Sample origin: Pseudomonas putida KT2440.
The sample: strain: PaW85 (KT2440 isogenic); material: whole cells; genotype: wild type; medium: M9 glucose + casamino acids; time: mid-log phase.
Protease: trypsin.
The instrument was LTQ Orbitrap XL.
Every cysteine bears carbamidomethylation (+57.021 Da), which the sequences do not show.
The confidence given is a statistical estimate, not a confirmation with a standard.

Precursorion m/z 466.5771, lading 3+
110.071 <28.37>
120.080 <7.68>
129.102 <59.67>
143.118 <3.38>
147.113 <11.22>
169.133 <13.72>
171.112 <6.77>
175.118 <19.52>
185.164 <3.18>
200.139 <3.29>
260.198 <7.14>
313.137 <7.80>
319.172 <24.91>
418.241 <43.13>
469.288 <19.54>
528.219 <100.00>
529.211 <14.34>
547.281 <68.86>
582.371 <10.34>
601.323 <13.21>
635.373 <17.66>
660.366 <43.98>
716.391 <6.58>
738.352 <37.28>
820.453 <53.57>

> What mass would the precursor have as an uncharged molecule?
1396.709 Da, i.e. (m/z − 1.00728) × 3.

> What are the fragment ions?
110.07 [imm(H)]; 120.08 [imm(F)]; 175.12 [y1]; 313.14 [b6++]; 319.17 [y3]; 418.24 [y4]; 528.22 [b5]; 547.28 [y5]; 660.37 [y6]; 738.35 [b7]

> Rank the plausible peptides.
HFDGAPIIEVSGR
Confidence: 99%
Could also be: none found

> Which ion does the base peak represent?
Identity of m/z 528.219: b5 - the first 5 residues (HFDGA), charge 1+.

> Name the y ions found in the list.
y1, y3, y4, y5 and y6.